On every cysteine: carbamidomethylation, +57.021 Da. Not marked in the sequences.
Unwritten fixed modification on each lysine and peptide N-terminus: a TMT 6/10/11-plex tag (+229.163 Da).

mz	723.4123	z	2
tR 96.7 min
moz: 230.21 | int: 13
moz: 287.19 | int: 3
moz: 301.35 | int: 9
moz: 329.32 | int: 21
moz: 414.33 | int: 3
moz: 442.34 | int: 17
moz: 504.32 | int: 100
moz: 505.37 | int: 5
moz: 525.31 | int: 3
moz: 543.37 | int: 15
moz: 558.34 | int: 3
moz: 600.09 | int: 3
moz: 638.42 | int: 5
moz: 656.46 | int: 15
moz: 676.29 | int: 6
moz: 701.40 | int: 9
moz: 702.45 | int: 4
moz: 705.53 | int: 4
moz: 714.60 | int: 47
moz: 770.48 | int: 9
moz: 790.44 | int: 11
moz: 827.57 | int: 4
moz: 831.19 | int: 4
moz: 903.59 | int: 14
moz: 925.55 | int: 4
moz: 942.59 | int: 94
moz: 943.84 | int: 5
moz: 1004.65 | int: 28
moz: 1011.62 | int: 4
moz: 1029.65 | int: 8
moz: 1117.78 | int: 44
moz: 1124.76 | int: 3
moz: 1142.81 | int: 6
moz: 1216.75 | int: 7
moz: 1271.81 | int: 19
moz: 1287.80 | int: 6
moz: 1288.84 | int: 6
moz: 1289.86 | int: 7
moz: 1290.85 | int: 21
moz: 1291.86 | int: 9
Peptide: VLTLNGDSLER, confident
Mods: only the fixed ones | Molecular formula: C59[13C]4H109N16[15N]O21 | Calculated monoisotopic mass: 1444.8088 Da | Precursor error: +0.8 ppm | Share of listed intensity explained: 83% | Bonds covered: 10 of 10 | Species: Paratrimastix pyriformis | Precursor neutral mass: 1444.810 Da | Order not fixed by the main ion series: none
Matched peaks: [(504.32, "y4"), (676.29, "y6"), (790.44, "y7"), (903.59, "y8"), (1004.65, "y9"), (1117.78, "y10"), (329.32, "b1"), (442.34, "b2"), (543.37, "b3"), (656.46, "b4"), (770.48, "b5"), (827.57, "b6"), (942.59, "b7"), (1029.65, "b8"), (1142.81, "b9"), (1271.81, "b10"), (287.19, "y2-NH3"), (525.31, "b3-H2O"), (638.42, "b4-H2O"), (925.55, "b7-NH3"), (1011.62, "b8-H2O"), (1124.76, "b9-H2O"), (301.35, "a1"), (414.33, "a2"), (714.60, "prec-H2O++"), (505.37, "y4 iso1")]

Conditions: The material is from Paratrimastix pyriformis. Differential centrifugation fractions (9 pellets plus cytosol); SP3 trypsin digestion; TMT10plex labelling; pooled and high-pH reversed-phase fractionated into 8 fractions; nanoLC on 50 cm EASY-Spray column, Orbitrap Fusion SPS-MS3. Enzyme used for proteolysis: trypsin. Instrument: Orbitrap Fusion, CID. The fragment scans are low resolution (about ±0.5 m/z).